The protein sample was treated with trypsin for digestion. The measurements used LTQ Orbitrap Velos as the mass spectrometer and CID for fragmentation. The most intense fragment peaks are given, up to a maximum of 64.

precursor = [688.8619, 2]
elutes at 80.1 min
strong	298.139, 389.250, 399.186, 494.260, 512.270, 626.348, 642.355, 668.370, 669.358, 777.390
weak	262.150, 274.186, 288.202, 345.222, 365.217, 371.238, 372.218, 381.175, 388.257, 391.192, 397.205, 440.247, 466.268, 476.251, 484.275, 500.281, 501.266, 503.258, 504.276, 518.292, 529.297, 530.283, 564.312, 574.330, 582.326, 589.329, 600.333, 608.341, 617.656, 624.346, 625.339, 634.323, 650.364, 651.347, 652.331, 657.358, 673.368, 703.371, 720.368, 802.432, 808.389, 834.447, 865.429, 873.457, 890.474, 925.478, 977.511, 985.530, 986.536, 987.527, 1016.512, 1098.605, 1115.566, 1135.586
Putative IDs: {"GIASASLGCLLESR": "very likely"}
Modifications: none
Elemental formula: C57H101N17O20S
Monoisotopic mass: 1375.7129 Da
Precursor error: -2.7 ppm
Bonds covered: 7 of 13
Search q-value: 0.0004
Neutral mass: 1375.709 Da
Order not fixed by the main ion series: G1-A5, C9-L10, S13-R14
Peak identities:
777.390 → y7
651.347 → y13-H2O^2
600.333 → b7
391.192 → y3
977.511 → y9
504.276 → y4
986.536 → b11
720.368 → y6
582.326 → b7-H2O
890.474 → y8
657.358 → b8
1115.566 → b12
262.150 → y2